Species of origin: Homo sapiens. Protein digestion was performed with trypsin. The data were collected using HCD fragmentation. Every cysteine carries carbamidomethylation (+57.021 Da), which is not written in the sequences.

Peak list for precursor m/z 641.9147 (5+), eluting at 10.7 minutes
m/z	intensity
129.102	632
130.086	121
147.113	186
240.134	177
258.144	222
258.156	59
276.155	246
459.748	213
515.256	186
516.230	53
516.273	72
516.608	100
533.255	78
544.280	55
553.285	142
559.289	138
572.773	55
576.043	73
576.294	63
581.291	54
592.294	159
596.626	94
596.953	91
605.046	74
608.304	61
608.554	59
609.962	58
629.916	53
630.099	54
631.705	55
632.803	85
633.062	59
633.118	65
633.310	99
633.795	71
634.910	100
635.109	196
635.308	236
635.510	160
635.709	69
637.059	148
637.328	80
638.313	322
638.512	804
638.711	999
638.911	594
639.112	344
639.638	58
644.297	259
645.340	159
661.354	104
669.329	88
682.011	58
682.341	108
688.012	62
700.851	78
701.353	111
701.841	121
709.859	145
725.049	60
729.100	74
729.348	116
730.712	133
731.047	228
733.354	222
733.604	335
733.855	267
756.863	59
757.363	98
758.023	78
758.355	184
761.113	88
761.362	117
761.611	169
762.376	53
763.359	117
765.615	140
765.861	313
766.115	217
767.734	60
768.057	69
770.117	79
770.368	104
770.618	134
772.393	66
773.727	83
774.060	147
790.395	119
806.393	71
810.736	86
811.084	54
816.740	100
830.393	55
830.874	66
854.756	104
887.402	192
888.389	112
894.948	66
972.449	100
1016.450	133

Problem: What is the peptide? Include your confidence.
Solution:
1. TREQENEEKEKEEKEKQDKEKQEEK (99%)

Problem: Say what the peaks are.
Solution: y1 = 147.113, y2 = 276.155, y4 = 533.255, y5 = 661.354, y6 = 790.395, y7^2+ = 459.748, y9^2+ = 581.291, y10^2+ = 645.340, y11^2+ = 709.859, y12^3+ = 516.273, y13^3+ = 559.289, y16^3+ = 688.012, y17^3+ = 730.712, y18^3+ = 773.727, y19^3+ = 816.740, y20^3+ = 854.756, b2 = 258.156, b4 = 515.256, b5 = 644.297, b6 = 758.355, b9^2+ = 572.773, b12^2+ = 765.861, b14^3+ = 596.626, b15^3+ = 639.638, b16^3+ = 682.341, b18^3+ = 763.359, y1-H2O = 129.102, y1-NH3 = 130.086, y2-H2O = 258.144, y4-NH3 = 516.230, y6-H2O = 772.393, y11-H2O^2+ = 700.851, y11-NH3^2+ = 701.353, b12-H2O^2+ = 756.863, precursor-H2O^5+ = 638.313, precursor-NH3^5+ = 638.512, y12^3+ 13C = 516.608, precursor-NH3^5+ 13C = 638.711, precursor-NH3^5+ 13C2 = 638.911, precursor-NH3^5+ 13C3 = 639.112, y17^3+ 13C = 731.047, b12-H2O^2+ 13C = 757.363, y18^3+ 13C = 774.060